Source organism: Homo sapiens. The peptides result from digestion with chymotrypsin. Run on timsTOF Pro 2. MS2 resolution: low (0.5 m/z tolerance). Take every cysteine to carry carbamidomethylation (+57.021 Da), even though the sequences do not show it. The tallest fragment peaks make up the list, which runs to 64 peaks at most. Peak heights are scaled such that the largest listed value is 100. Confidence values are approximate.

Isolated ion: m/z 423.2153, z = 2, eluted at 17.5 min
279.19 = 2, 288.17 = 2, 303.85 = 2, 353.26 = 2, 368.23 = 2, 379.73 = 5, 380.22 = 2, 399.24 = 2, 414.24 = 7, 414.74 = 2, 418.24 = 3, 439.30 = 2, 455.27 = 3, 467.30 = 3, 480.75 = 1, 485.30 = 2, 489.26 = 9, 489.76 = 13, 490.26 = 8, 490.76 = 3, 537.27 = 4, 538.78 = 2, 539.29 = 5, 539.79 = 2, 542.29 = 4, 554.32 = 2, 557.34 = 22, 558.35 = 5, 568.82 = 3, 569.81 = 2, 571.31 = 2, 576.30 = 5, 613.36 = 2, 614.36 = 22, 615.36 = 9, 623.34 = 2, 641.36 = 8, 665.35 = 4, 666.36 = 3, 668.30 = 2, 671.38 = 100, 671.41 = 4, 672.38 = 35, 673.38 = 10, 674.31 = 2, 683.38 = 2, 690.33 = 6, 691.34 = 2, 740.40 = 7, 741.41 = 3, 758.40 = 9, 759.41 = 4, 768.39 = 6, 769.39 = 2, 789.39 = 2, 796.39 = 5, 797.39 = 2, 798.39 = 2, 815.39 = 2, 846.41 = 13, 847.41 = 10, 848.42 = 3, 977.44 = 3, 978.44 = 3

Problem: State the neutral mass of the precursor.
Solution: Subtract 1.00728 from the m/z and multiply the result by 2: 844.416 Da.

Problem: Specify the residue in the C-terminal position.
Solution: The residue is tryptophan (W).

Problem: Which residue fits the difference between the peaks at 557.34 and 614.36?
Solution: Measured gap 57.02 versus residue mass 57.02: a match to glycine (G).

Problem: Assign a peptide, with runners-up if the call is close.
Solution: SSGGPRVW, probability 0.99

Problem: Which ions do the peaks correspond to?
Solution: 671.38 is y(6) | 614.36 is y(5) | 557.34 is y(4) | 758.40 is y(7) | 615.36 is y(5) M+1 | 641.36 is b(7) | 740.40 is y(7)-H2O | 414.24 is prec-H2O 2+ | 558.35 is y(4) M+1 | 379.73 is y(7) 2+ | 539.29 is y(4)-H2O | 759.41 is y(7) M+1 | 542.29 is b(6)

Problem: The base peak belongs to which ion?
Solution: mz=671.38; ion=y(6); description=the last 6 residues (GGPRVW), charge 1+